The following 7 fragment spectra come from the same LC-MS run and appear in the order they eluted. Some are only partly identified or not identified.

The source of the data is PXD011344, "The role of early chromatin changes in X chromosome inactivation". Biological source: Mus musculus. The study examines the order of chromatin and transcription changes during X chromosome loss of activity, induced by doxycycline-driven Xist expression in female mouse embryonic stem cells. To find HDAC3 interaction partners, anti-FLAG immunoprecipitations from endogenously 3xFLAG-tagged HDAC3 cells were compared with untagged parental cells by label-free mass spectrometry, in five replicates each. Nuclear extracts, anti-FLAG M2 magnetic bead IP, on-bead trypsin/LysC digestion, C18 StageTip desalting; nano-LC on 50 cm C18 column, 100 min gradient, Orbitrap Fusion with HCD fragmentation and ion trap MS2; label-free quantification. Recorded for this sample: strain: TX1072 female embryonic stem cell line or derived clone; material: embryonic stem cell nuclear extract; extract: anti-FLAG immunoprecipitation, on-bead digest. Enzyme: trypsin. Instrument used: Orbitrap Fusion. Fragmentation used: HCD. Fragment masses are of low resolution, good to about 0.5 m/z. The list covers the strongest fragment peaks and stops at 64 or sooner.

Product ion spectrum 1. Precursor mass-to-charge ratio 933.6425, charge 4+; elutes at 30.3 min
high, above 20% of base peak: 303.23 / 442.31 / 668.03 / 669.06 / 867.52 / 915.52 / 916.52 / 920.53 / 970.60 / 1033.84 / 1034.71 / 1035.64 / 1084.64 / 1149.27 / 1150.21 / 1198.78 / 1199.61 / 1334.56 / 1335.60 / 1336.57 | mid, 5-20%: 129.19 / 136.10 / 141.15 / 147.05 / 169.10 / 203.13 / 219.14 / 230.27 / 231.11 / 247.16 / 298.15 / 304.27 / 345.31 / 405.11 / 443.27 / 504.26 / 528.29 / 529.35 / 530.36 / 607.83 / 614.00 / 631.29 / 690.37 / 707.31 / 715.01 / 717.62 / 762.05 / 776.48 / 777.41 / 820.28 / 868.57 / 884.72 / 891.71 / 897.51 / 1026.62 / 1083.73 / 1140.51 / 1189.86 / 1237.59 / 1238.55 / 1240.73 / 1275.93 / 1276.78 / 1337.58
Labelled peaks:
y1+ +K 147.05
y3+ +PT 345.31
y4+ +P 442.31
y5+ +S 529.35
y11+ 1237.59
y12+ +P 1334.56
y12++ 668.03
y24++ 1276.78
b2+ +TE 231.11
b19++ 970.60
b20++ +E 1034.71
b20+++ 690.37
b21++ +V 1084.64
b22++ +E 1149.27
b23++ +V 1198.78
y1-H2O+ 129.19
y2-H2O+ 230.27
a2+ 203.13
y13++ or b21-H2O+++ 717.62
immonium Y 136.10
y4+ isotope 443.27
y11+ isotope 1238.55
y12+ isotope 1335.60
Top hit: TEPTEDSGSHHSSEGNEGTEVEVPAEDDDYSPPTK selected as M+2
Estimated probability: 0.80
Alternative assignments: TEPTEDSGSHHSSEGN(deam)EGTEVEVPAEDDDYSPPTK selected as M+1 [0.10]

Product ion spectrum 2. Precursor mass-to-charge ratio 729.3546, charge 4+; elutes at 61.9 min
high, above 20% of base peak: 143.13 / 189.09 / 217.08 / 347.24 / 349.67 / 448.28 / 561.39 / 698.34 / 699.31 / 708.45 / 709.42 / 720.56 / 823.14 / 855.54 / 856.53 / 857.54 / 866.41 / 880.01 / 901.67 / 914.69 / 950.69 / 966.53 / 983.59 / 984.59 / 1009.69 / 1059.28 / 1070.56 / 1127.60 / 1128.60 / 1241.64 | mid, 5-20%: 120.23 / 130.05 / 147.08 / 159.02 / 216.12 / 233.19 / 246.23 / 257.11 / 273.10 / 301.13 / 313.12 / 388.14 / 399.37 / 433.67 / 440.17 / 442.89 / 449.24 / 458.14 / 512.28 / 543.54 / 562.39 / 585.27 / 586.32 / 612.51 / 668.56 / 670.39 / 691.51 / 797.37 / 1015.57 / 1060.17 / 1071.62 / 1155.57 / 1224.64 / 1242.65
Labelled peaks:
y1+ +K 147.08
y2+ +V 246.23
y3+ +T 347.24
y4+ +T 448.28
y5+ +I 561.39
y6+ +F 708.45
y7+ +F 855.54
y8+ +Q 983.59
y9+ +S 1070.56
y10+ +G 1127.60
y11+ +N 1241.64
y17++ 914.69
y20++ +SMA 1059.28
b2+ +HY 301.13
b5+ +GPG 512.28
b5++ 257.11
b6+ +W 698.34
b6++ 349.67
b7+ +V 797.37
b7++ 399.37
b8++ +S 442.89
b8-H2O+ 866.41
a2+ 273.10
y13-H2O++ or b14-NH3++ 720.56
y19++ or b9+ 1015.57
y11-NH3+ or b23-H2O++ 1224.64
immonium F 120.23
immonium W 159.02
y4+ isotope 449.24
y5+ isotope 562.39
b6+ isotope 699.31
y6+ isotope 709.42
y7+ isotope 856.53
y8+ isotope 984.59
y9+ isotope 1071.62
y10+ isotope 1128.60
y11+ isotope 1242.65
Top hit: HYGPGWVSMANAGKDTNGSQFFITTVK selected as M+1
Estimated probability: 0.50
Alternative assignments: HYGPGWVSMANAGKDTN(deam)GSQFFITTVK [0.20]; HYGPGWVSMAN(deam)AGKDTNGSQFFITTVK [0.15]

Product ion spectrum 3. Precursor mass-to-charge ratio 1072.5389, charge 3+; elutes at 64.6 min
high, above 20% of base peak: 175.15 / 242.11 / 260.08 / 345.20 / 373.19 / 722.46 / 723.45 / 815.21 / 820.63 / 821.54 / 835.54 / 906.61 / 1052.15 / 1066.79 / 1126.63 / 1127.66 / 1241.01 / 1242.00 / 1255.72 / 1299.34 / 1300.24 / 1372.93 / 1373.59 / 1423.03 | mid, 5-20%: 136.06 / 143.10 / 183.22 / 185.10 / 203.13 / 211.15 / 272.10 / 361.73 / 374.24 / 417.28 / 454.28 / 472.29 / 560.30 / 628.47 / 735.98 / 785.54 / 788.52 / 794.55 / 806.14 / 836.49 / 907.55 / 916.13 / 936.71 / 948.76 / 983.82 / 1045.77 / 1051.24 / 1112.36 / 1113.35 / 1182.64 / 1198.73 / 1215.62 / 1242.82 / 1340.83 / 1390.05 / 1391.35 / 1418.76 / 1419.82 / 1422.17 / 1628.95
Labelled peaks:
y1+ +R 175.15
y6+ 722.46
y6++ 361.73
y7+ +L 835.54
y8+ +A 906.61
y10+ +GY 1126.63
y11+ +E 1255.72
y11++ 628.47
y12+ +Y 1418.76
y14+ +PI 1628.95
y14++ 815.21
y17++ +HTV 983.82
y20++ +GVT 1112.36
y23++ +SGD 1242.00
y24++ +D 1299.34
y26++ +VM(ox) 1422.17
y26+++ 948.76
b2+ +TT 203.13
b3+ +G 260.08
b4+ +I 373.19
b16++ 794.55
b20++ 1045.77
b2-H2O+ 185.10
b3-H2O+ 242.11
b16-H2O++ 785.54
a4+ 345.20
b5+ or y4+ 472.29
b15-H2O++ or y20-H2O+++ 735.98
y25++ or b26++ 1372.93
precursor-H2O+++ 1066.79
immonium Y 136.06
b4+ isotope 374.24
y6+ isotope 723.45
y7+ isotope 836.49
y8+ isotope 907.55
y10+ isotope 1127.66
y12+ isotope 1419.82
Top hit: TTGIVM(ox)DSGDGVTHTVPIYEGYALPH(ox)AILR
Estimated probability: 0.40
Alternative assignments: TTGIVM(ox)DSGDGVTHTVPIYEGYALP(ox)HAILR [0.20]

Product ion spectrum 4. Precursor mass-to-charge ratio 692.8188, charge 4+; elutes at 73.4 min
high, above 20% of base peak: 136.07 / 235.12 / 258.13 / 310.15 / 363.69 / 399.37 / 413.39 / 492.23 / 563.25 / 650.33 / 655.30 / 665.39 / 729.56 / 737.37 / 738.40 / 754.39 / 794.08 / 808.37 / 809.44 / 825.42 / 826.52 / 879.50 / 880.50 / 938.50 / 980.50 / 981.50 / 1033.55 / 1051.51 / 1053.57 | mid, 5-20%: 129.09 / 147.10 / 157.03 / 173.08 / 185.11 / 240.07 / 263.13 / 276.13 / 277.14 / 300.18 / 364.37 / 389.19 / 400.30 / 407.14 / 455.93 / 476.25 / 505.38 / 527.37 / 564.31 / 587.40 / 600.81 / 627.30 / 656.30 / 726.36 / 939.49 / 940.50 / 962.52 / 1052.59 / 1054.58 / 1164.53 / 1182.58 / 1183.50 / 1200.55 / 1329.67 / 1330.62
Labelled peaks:
y1+ +K 147.10
y2+ +E 276.13
y3+ +L 389.19
y4+ +S 476.25
y5+ +S 563.25
y6+ +S 650.33
y7+ +S 737.37
y8+ +A 808.37
y9+ +A 879.50
y10+ +T 980.50
y11+ +A 1051.51
y12+ +M 1182.58
b2+ +EK 258.13
b12++ 729.56
b13++ +E 794.08
y1-H2O+ 129.09
y10-H2O+ 962.52
y11-H2O+ 1033.55
y12-H2O+ 1164.53
b2-H2O+ 240.07
immonium Y 136.07
y5+ isotope 564.31
y7+ isotope 738.40
y8+ isotope 809.44
y9+ isotope 880.50
y10+ isotope 981.50
y11+ isotope 1052.59
y12+ isotope 1183.50
Top hit: EKLC(diox)YVALDFENEMATAASSSSLEK
Estimated probability: 0.55
Alternative assignments: EKLCYVALDFENEM(diox)ATAASSSSLEK [0.30]

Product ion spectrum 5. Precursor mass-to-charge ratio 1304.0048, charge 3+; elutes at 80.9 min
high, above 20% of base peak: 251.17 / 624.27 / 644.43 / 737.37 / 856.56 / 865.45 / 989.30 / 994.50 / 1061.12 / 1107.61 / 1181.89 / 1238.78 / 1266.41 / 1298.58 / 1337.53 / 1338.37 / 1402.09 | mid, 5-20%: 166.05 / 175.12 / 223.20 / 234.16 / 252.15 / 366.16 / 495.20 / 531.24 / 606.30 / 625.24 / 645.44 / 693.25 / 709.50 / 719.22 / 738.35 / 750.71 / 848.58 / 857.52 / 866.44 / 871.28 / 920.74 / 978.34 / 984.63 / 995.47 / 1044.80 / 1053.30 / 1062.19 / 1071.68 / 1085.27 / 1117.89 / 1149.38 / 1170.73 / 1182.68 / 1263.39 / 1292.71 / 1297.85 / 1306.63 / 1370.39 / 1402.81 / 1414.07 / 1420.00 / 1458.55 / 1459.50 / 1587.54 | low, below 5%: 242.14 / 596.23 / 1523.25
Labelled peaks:
y1+ +R 175.12
y5+ 531.24
y6+ +L 644.43
y8+ +PD 856.56
y9+ +K 984.63
y10+ +S 1071.68
y11+ +V 1170.73
y14++ +DVD 750.71
y16++ +QI 871.28
y17++ +V 920.74
y18++ +H 989.30
y19++ +Q 1053.30
y20++ +E 1117.89
y21++ +Q 1181.89
y25++ 1402.09
y26++ +L 1458.55
y27++ +E 1523.25
y33+++ 1266.41
b2+ +LH 251.17
b3+ +D 366.16
b4+ +E 495.20
b5+ +E 624.27
b6+ +I 737.37
b7+ +Q 865.45
b8+ +E 994.50
b9+ +L 1107.61
b11+ +QA 1306.63
b18++ 1085.27
b19++ +Q 1149.38
b21++ +ID 1263.39
b23++ +VD 1370.39
b24++ +V 1420.00
b5-H2O+ 606.30
a2+ 223.20
a5+ 596.23
precursor-H2O+++ 1297.85
b5+ isotope 625.24
y6+ isotope 645.44
b6+ isotope 738.35
y8+ isotope 857.52
b7+ isotope 866.44
b8+ isotope 995.47
Top hit: LHDEEIQELQAQIQEQHVQIDVDVSKPDLTAALR selected as M+1
Estimated probability: 0.20
Alternative assignments: LHDEEIQELQAQIQEQHVQ(deam)IDVDVSKPDLTAALR [0.20]; LHDEEIQELQAQIQ(deam)EQHVQIDVDVSKPDLTAALR [0.20]; LHDEEIQELQAQIQEQ(deam)HVQIDVDVSKPDLTAALR [0.20]

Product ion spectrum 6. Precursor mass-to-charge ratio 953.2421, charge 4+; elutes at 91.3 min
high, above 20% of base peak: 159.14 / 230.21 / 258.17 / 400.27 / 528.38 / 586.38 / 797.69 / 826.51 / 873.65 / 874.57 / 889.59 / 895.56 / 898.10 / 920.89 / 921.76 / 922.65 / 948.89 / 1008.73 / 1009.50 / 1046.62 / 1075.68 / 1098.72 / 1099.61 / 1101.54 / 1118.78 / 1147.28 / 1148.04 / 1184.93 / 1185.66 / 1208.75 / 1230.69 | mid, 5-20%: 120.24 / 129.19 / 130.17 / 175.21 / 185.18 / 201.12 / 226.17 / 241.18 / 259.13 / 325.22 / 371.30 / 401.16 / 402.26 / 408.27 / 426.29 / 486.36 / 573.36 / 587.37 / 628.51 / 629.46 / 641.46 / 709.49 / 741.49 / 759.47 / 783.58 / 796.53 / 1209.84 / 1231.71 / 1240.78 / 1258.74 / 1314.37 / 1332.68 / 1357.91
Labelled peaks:
y1+ +R 175.21
y6+ 759.47
y8+ +GG 873.65
y10+ +DI 1101.54
y11+ +E 1230.69
y16++ 921.76
y28+++ 1046.62
y29+++ +S 1075.68
b2+ +WA 258.17
b3+ +L 371.30
b5+ +SQ 586.38
y5-NH3+ 629.46
y6-H2O+ 741.49
a2+ 230.21
y32+++ or y21++ 1184.93
precursor-H2O++++ 948.89
immonium W 159.14
b5+ isotope 587.37
y8+ isotope 874.57
y11+ isotope 1231.71
Top hit: WALSQSNPSALRETVVEVPQVTWEDIGGLEDVKR selected as M+1
Estimated probability: 0.40
Alternative assignments: WALSQSNPSALRETVVEVPQ(deam)VTWEDIGGLEDVKR [0.15]; WALSQSN(deam)PSALRETVVEVPQVTWEDIGGLEDVKR [0.10]; WALSQ(deam)SNPSALRETVVEVPQVTWEDIGGLEDVKR [0.10]

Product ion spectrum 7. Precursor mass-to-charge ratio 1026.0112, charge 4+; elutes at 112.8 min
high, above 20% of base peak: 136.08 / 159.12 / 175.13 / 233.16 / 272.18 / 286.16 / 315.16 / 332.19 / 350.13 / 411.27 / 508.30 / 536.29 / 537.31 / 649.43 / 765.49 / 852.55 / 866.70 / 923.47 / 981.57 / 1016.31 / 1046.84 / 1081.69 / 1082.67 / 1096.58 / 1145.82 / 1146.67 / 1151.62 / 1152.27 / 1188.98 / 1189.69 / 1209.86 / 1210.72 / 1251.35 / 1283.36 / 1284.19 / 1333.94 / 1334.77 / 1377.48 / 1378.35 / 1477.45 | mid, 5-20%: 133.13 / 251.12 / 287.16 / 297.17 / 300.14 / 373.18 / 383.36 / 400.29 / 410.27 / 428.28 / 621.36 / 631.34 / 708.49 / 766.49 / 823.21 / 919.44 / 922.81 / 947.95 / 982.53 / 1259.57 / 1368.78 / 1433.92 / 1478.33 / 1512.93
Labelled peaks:
y1+ +R 175.13
y3+ +VH 411.27
y6+ +PSI 708.49
y7+ +G 765.49
y7++ 383.36
y8+ +S 852.55
y9+ +E 981.57
y10+ +D 1096.58
y11+ +Y 1259.57
y14++ +KQE 823.21
y15++ +S 866.70
y17++ +WI 1016.31
y18++ +M 1081.69
y19++ +Q 1145.82
y20++ +Q 1209.86
y21++ +F 1283.36
y22++ +T 1333.94
y23++ +S 1377.48
y24++ +L 1433.92
y25++ +S 1477.45
y26++ +A 1512.93
y27+++ +L 1046.84
y31+++ 1151.62
y33+++ +WI 1251.35
b2+ +YS 251.12
b3+ +V 350.13
b4+ +W 536.29
b5+ +I 649.43
b2-H2O+ 233.16
b3-H2O+ 332.19
b5-H2O+ 631.34
a4+ 508.30
a5+ 621.36
immonium Y 136.08
immonium W 159.12
b4+ isotope 537.31
y9+ isotope 982.53
Top hit: YSVWIGGSILASLSTFQQMWISKQEYDESGPSIVHR selected as M+1
Estimated probability: 0.80
Alternative assignments: YSVWIGGSILASLSTFQQMWISKQ(deam)EYDESGPSIVHR [0.05]